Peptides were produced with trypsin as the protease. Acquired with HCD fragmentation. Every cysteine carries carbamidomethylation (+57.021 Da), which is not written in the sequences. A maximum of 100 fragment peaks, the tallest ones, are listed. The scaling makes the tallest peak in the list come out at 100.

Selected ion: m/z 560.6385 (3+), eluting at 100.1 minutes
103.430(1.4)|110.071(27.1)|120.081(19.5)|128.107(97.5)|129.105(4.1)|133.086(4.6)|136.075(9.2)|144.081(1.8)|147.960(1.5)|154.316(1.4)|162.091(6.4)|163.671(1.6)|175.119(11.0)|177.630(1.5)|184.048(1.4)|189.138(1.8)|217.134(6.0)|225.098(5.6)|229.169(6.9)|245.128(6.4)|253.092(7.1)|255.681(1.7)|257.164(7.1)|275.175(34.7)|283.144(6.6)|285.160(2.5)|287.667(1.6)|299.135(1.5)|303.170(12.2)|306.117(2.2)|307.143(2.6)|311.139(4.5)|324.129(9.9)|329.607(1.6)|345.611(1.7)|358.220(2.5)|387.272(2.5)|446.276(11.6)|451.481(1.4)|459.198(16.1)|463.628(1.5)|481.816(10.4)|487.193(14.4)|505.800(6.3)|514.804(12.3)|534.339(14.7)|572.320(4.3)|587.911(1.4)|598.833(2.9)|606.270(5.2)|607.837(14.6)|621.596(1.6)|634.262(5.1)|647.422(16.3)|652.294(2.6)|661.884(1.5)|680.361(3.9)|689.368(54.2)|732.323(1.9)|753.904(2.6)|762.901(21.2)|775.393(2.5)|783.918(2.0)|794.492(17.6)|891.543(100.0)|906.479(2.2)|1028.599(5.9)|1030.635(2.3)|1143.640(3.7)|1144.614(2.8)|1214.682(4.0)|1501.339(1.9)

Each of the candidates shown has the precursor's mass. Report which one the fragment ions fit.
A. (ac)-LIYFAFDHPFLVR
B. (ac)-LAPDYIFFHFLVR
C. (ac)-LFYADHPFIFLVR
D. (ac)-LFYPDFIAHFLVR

(ac)-LFYADHPFIFLVR, candidate C.

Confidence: firm, 99%
Annotated peaks: 110.07 immonium H | 120.08 immonium F | 128.11 a1 | 136.08 immonium Y | 175.12 y1 | 217.13 int PF-28 | 225.10 int DH-28 | 245.13 int PF | 253.09 int DH | 257.16 y2-17 | 275.18 a2 | 283.14 int FY-28 | 285.16 b2-18 | 303.17 b2 | 311.14 int FY | 324.13 int ADH | 387.27 y3 | 446.28 y7^2 | 487.19 int YADH | 514.80 y8^2 | 534.34 y4 | 572.32 y9^2 | 598.83 y10-18^2 | 607.84 y10^2 | 647.42 y5 | 652.29 b5 | 680.36 y11-18^2 | 689.37 y11^2 | 753.90 y12-18^2 | 762.90 y12^2 | 794.49 y6 | 891.54 y7 | 1028.60 y8 | 1143.64 y9